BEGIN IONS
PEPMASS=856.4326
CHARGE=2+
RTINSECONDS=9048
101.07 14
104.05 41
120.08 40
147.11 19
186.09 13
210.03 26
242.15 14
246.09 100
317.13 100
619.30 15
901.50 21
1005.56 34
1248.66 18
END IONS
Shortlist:
- MNAFSGVMMLQLLEK [90%]
Elemental formula: C75H126N18O21S3
Theoretical neutral mass: 1710.8507 Da
Precursor mass error: -0.0 ppm
Intensity explained: 86%
Cleavages seen: 5 of 14
Taxon: Homo sapiens
Neutral mass: 1710.851 Da
Residues the ladder does not order: M1-N2, S5-V7, M8-E14
Matched peaks:
- y1, 147.11
- y8, 1005.56
- y11, 1248.66
- b2, 246.09
- b3, 317.13
- int. NA, 186.09
- int. LQ, 242.15
- imm(Q), 101.07
- imm(M), 104.05
- imm(F), 120.08

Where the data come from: Derived from Homo sapiens. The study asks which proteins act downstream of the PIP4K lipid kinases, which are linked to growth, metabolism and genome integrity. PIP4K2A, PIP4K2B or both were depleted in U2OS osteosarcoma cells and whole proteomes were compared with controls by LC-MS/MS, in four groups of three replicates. Experimental condition: strain: U2OS; material: cells. Proteins were digested with trypsin. The experiment used Q Exactive as its mass spectrometer.